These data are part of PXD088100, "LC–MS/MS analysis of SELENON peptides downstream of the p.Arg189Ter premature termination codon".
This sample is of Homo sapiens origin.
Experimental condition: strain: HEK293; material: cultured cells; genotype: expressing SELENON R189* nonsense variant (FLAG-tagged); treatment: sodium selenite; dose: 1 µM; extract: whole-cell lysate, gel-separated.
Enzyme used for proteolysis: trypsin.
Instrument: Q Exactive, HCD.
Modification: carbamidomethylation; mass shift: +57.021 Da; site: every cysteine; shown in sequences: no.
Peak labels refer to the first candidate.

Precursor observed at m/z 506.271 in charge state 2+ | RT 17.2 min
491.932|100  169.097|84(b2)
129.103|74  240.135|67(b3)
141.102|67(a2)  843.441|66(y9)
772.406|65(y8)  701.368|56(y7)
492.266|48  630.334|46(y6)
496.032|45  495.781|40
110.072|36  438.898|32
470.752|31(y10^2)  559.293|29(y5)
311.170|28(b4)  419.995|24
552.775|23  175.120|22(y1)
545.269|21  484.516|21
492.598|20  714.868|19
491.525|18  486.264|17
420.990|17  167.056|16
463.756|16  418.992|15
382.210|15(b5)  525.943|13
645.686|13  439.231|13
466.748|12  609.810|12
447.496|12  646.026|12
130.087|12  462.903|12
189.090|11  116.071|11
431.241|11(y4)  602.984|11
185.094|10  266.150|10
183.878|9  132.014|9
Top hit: APAAAAQGQAR 99%
PTMs: none
Calculated monoisotopic mass: 1010.5257 Da
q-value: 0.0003
From protein: RNA-binding E3 ubiquitin-protein ligase MEX3C (MEX3C, Q5U5Q3)
Protein positions: 72-82
Order not fixed by the main ion series: G8-A10